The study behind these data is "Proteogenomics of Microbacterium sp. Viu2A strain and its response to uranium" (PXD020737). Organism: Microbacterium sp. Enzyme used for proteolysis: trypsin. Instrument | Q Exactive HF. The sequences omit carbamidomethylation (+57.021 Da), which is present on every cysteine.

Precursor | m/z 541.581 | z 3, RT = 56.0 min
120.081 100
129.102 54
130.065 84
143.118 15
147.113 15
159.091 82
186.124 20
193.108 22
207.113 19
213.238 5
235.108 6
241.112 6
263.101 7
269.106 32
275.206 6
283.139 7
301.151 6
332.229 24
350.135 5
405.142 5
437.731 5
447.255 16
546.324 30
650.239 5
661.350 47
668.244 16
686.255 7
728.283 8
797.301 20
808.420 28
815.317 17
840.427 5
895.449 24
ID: HMGTDWSFDVDGKK (prob. 0.99)
Chemical formula: C71H103N19O23S; Backbone bonds with an ion: 9 of 13; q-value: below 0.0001; Neutral mass: 1621.721 Da; Order not fixed by the main ion series: H1-M2, G3-W6
Annotation: 120.081 immonium F | 129.102 y1-H2O | 147.113 y1 | 159.091 immonium W | 186.124 int GK | 207.113 int SF-CO | 235.108 int SF | 241.112 a2 | 263.101 int FD | 269.106 b2 | 275.206 y2 | 301.151 int DGK | 332.229 y3 | 350.135 int SFD | 405.142 int MGTD | 447.255 y4 | 546.324 y5 | 661.350 y6 | 728.283 b6 | 797.301 b7-H2O | 808.420 y7 | 815.317 b7 | 895.449 y8